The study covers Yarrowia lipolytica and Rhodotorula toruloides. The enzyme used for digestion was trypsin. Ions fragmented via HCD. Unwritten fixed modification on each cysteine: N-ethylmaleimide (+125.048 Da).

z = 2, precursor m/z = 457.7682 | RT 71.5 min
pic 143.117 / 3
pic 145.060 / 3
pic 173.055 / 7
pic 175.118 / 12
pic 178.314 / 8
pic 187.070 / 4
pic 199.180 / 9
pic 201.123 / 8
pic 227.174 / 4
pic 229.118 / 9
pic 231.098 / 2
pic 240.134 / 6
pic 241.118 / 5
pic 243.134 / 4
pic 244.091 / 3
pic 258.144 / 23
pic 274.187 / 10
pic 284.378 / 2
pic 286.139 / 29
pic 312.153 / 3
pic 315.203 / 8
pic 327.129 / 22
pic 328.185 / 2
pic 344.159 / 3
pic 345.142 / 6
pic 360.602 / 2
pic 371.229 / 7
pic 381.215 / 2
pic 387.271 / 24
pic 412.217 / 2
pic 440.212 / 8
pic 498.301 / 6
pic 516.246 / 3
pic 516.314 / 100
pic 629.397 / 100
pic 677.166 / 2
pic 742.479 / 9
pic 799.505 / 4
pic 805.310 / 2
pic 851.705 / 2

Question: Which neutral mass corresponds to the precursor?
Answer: It is 913.522 Da, since (m/z − 1.00728) × 2 gives that value.

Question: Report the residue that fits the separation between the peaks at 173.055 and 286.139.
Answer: gap=113.084; residue=leucine or isoleucine (L/I); residue mass=113.084

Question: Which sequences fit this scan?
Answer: DGLIELVR (0.99)

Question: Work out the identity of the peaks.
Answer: 629.397 = y5, 516.314 = y4, 286.139 = b3, 387.271 = y3, 258.144 = a3, 175.118 = y1, 274.187 = y2, 199.180 = int(LI-CO), 742.479 = y6, 315.203 = y5^2, 173.055 = b2, 498.301 = y4-H2O, 799.505 = y7, 227.174 = int(LI), 243.134 = int(IE), 145.060 = a2, 381.215 = b4-H2O